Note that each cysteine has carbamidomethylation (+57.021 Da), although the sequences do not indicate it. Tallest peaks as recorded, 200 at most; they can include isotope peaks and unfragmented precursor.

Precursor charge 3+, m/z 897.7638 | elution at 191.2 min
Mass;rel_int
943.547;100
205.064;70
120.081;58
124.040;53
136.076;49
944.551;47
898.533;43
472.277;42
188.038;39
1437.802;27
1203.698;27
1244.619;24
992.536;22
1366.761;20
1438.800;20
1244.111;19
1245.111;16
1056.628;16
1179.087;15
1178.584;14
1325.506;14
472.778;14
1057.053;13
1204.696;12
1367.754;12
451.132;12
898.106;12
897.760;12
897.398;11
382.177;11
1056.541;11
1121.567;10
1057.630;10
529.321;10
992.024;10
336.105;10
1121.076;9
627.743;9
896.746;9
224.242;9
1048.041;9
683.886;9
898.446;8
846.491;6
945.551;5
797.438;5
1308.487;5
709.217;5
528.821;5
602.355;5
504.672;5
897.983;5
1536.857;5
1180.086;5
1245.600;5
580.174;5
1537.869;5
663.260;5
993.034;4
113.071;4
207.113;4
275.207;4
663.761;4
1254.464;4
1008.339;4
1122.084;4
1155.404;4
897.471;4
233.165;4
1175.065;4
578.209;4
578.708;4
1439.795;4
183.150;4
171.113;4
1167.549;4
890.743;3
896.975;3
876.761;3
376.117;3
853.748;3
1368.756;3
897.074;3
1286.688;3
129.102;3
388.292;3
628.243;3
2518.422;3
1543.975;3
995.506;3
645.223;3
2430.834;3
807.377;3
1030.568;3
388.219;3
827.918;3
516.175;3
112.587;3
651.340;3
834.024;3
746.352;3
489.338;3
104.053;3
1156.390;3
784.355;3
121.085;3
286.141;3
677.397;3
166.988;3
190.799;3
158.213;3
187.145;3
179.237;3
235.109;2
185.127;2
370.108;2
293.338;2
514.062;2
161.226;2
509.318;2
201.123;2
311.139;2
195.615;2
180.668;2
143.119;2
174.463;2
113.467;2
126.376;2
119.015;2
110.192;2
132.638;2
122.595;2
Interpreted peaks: y2 275.207, y3 388.292, y4 489.338, y7 846.491, y8 943.547, y8²⁺ 472.277, y9 1056.628, y9²⁺ 528.821, y10 1203.698, y10²⁺ 602.355, y11 1366.761, y11²⁺ 683.886, y12 1437.802, y13 1536.857, y17²⁺ 992.024, y18²⁺ 1056.541, y19²⁺ 1121.076, y20²⁺ 1178.584, y21²⁺ 1244.111, b2 205.064, b3 336.105, b4 451.132, b5 580.174, b6 709.217, b9 1008.339, b10 1155.404, b11 1254.464, b12 1325.506, y1-H2O 129.102, y18-NH3²⁺ 1048.041, b5-CH4SO 516.175, b6-CH4SO 645.223, b12-NH3 1308.487, prec³⁺ 897.760, internal VA-CO 143.119, internal VA 171.113, internal AY-CO 207.113, internal AY 235.109, internal YF 311.139, internal MDE 376.117, internal AYF 382.177, imm M 104.053, imm F 120.081, imm Y 136.076, imm F 13C 121.085, y8²⁺ 13C 472.778, y8 13C 944.551, y8 13C2 945.551, y9 13C 1057.630, y20²⁺ 13C 1179.087, y10 13C 1204.696, y21²⁺ 13C 1244.619, y21²⁺ 13C2 1245.111, y11 13C 1367.754, y11 13C2 1368.756, y12 13C 1438.800, y12 13C2 1439.795, y13 13C 1537.869
Ranking:
1. GM(ox)MDEEGNQFVAYFLPVEETLKK - firm, 99%
PTMs: oxidation on M2
Elemental formula: C120H183N27O39S2
Calculated mass: 2690.2608 Da
Precursor error: +3.3 ppm
Explained intensity: 65%
Backbone bonds with an ion: 16 of 22
Protein match: RNA polymerase II-associated factor 1 homolog (PAF1, Q8N7H5)
Protein positions: 248-270

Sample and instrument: The biological source of the sample is Homo sapiens. Sample conditions: material: cells; strain: 143B.TK- and its rho0 derivative (mixed); method: SILAC labelling, Q Exactive; silac mix: rho0 cells versus parental 143B.TK- cells. The protease here was trypsin. The data were collected using HCD fragmentation.